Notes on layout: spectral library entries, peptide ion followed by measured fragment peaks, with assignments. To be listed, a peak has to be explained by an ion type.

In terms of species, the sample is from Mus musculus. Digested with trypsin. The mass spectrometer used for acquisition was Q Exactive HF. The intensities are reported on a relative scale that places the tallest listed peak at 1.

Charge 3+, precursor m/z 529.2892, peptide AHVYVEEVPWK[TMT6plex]
136.076 | 0.10 <imm Y>;
159.092 | 0.15 <imm W>;
181.108 | 0.11 <a2>;
209.103 | 0.90 <b2>;
209.139 | 0.05 <internal-HV-CO>;
229.118 | 0.04 <internal-VE>;
230.170 | 0.53 <tag ion>;
235.144 | 0.07 <internal-VY-CO>;
237.134 | 0.10 <internal-HV>;
241.082 | 0.06 <internal-EE-H2O>;
256.144 | 0.16 <internal-PW-CO>;
259.092 | 0.05 <internal-EE>;
263.139 | 0.10 <internal-VY>;
273.167 | 0.05 <y2-NH3++>;
284.139 | 0.07 <internal-PW>;
290.160 | 0.07 <b3-H2O>;
308.171 | 0.85 <b3>;
330.207 | 0.14 <y3++>;
376.275 | 1.00 <y1>;
400.197 | 0.02 <internal-HVY>;
443.239 | 0.07 <a4>;
471.234 | 0.24 <b4>;
542.307 | 0.06 <a5>;
562.354 | 0.88 <y2>;
570.303 | 0.13 <b5>;
659.407 | 0.50 <y3>;
671.350 | 0.04 <a6>;
699.346 | 0.10 <b6>
Posterior probability: 0.99